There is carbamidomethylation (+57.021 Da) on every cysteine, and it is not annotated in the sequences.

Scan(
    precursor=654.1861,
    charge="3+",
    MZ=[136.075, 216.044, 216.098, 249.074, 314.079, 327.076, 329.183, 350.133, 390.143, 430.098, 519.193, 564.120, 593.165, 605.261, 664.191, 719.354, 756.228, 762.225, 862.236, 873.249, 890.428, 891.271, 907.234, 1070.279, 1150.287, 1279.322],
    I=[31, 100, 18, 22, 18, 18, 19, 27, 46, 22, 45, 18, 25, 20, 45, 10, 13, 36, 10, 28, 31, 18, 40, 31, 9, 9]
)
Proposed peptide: Y(ph)GEYAY(ph)YEY(ph)EY(ph)K (prob. 0.90); or YGEY(ph)AY(ph)YEY(ph)EY(ph)K (prob. 0.05)
The peaks do not settle the modification site.
Mods: phosphorylation on Y1, phosphorylation on Y6, phosphorylation on Y9 and phosphorylation on Y11
Elemental formula: C80H101N13O37P4
Precursor mass error: -0.4 ppm
Share of listed intensity explained: 71%
Bonds covered: 8 of 11
Measured neutral mass: 1959.536 Da
Stretches of unproven order: Y1-E3, Y11-K12
Identified fragments for the first candidate:
m/z 216.044: a1
m/z 390.143: y2
m/z 519.193: y3
m/z 664.191: b5
m/z 907.234: b6
m/z 762.225: y4
m/z 1070.279: b7
m/z 136.075: imm(Y)
m/z 873.249: y5-18
m/z 350.133: int GEY
m/z 593.165: b4
m/z 430.098: b3
m/z 891.271: y5
m/z 1279.322: y7-18

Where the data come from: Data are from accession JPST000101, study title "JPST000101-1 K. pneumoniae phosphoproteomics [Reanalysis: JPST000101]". Source species: Klebsiella pneumoniae. Experimental condition: extract: phosphopeptide enrichment. Proteins were proteolysed with trypsin. The mass spectrometer was TripleTOF 5600.